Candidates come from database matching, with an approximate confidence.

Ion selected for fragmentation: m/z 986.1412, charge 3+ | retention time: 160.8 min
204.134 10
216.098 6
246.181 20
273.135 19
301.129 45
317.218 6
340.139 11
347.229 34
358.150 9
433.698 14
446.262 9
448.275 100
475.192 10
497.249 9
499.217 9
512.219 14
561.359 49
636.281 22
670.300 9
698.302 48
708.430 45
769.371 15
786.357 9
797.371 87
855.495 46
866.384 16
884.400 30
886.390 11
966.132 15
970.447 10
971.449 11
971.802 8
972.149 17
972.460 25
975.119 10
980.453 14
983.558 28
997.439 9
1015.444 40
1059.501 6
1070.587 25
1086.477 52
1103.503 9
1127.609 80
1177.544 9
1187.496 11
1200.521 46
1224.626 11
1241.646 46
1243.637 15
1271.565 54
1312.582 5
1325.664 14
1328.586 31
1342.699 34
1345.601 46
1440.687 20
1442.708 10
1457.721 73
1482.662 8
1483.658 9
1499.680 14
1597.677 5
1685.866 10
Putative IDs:
1) HYGPGWVSMANAGK[Carbamyl]DTNGSQFFITTVK (prob. 99%)
Mods: carbamylation on K14; Molecular formula: C132H194N36O40S; Theoretical neutral mass: 2955.3974 Da; Bond coverage: 23 of 26; From protein: Peptidyl-prolyl cis-trans isomerase B (PPIB, P23284); Location: 132-158
Peaks accounted for: y2 = 246.181, y3 = 347.229, y4 = 448.275, y5 = 561.359, y6 = 708.430, y7 = 855.495, y8 = 983.558, y9 = 1070.587, y10 = 1127.609, y11 = 1241.646, y12 = 1342.699, y13 = 1457.721, b2 = 301.129, b3 = 358.150, b5 = 512.219, b6 = 698.302, b7 = 797.371, b8 = 884.400, b9 = 1015.444, b10 = 1086.477, b11 = 1200.521, b12 = 1271.565, b12²⁺ = 636.281, b13 = 1328.586, b14 = 1499.680, y11-NH3 = 1224.626, y12-NH3 = 1325.664, y13-NH3 = 1440.687, b3-H2O = 340.139, b8-H2O = 866.384, b8-H2O²⁺ = 433.698, b9-H2O = 997.439, b9-H2O²⁺ = 499.217, b14-NH3 = 1482.662, b15-NH3 = 1597.677, a2 = 273.135, a7 = 769.371, p-NH3³⁺ = 980.453, int. TN = 216.098, b14-NH3 13C = 1483.658

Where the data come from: The sample derives from Homo sapiens. Conditions of this sample: strain: LoVo. The enzyme used for digestion was trypsin. Fragmentation used: HCD.